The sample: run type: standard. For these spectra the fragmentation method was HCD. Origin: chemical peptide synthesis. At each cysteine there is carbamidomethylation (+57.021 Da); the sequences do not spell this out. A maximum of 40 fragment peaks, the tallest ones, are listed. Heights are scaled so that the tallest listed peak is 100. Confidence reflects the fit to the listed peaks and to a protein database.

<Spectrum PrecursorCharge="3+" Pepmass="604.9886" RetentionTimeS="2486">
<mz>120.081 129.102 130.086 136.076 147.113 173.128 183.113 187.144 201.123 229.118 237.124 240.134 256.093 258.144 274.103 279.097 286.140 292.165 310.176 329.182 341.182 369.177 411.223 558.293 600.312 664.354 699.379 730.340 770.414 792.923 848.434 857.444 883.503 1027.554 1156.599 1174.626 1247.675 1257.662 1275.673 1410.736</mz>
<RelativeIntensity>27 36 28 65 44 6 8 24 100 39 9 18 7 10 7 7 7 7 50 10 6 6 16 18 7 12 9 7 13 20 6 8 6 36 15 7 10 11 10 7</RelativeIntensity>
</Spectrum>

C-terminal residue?
K, lysine.

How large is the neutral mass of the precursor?
1811.944 Da, obtained as 3 × (m/z − 1.00728).

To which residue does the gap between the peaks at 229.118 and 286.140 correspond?
With a residue mass of 57.021, glycine (G) matches the gap of 57.022.

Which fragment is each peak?
y1: 147.113
y2: 310.176
y3: 411.223
y4: 558.293
y6: 730.340
y12^2+: 664.354
y15^2+: 792.923
y16^2+: 857.444
b2: 229.118
b3: 286.140
y1-H2O: 129.102
y1-NH3: 130.086
y2-H2O: 292.165
y16-H2O^2+: 848.434
a2: 201.123
a3: 258.144
int EGS-H2O: 256.093
int EGS: 274.103
int GSLA: 329.182
imm(F): 120.081
imm(Y): 136.076

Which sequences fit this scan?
{"VEGSLAVSRALGDFTYK": 0.99}

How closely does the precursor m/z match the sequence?
Against the calculated m/z of 604.9879, the error is +1.2 ppm.